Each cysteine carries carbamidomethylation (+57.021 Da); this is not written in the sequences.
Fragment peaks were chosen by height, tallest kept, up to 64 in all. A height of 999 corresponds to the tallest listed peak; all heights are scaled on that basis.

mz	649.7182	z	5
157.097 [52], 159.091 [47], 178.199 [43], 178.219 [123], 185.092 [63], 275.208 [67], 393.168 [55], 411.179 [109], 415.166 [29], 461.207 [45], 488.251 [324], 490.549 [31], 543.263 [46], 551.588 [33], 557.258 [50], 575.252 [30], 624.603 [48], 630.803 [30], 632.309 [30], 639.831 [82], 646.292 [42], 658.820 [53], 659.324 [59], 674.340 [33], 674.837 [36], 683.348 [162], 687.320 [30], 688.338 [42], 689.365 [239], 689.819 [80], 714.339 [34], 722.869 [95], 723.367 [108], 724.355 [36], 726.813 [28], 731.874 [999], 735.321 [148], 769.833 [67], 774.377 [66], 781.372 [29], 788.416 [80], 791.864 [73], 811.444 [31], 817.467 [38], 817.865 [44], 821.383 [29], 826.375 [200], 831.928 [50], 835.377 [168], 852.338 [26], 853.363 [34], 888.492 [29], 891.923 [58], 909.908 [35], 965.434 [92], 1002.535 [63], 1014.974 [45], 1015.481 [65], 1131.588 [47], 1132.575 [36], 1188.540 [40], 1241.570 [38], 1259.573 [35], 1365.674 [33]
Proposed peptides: {"WSHPPSCIKTDCLSLPSFENAKPMGEKK": "99%"}
Monoisotopic mass: 3243.5515 Da | Precursor mass error: +1.0 ppm | Share of listed intensity explained: 74% | Bonds covered: 14 of 27 | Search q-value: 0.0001 | Order not fixed by the main ion series: W1-H3, P4-I8, K9-C12, P23-E26
Interpreted peaks:
ion	m/z
y2+	275.208
y6+	689.365
y7+	817.467
y8+	888.492
y9+	1002.535
y10+	1131.588
y11++	639.831
y12+	1365.674
y12++	683.348
y13++	731.874
y13+++	488.251
y14++	788.416
y15++	831.928
b3+	411.179
b8+	965.434
b12++	735.321
b12+++	490.549
b13++	791.864
b14++	835.377
b14+++	557.258
b15++	891.923
y12-H2O++	674.340
y12-NH3++	674.837
y13-H2O++	722.869
y13-NH3++	723.367
b3-H2O+	393.168
b12-NH3++	726.813
b14-H2O++	826.375
int. PS-CO	157.097
int. PS	185.092
int. PMGE	415.166
int. PSFE	461.207
int. PMGEK	543.263
int. PSFEN	575.252
imm. W	159.091

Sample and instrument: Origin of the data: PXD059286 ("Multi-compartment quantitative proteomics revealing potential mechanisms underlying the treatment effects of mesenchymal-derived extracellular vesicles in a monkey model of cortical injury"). The material is from Macaca mulatta. Sample conditions: material: depleted plasma; health: cortical injury of primary motor cortex; time: 14 days after injury (before second infusion). The enzyme used for digestion was trypsin. Spectra were recorded on Orbitrap Fusion Lumos using HCD fragmentation.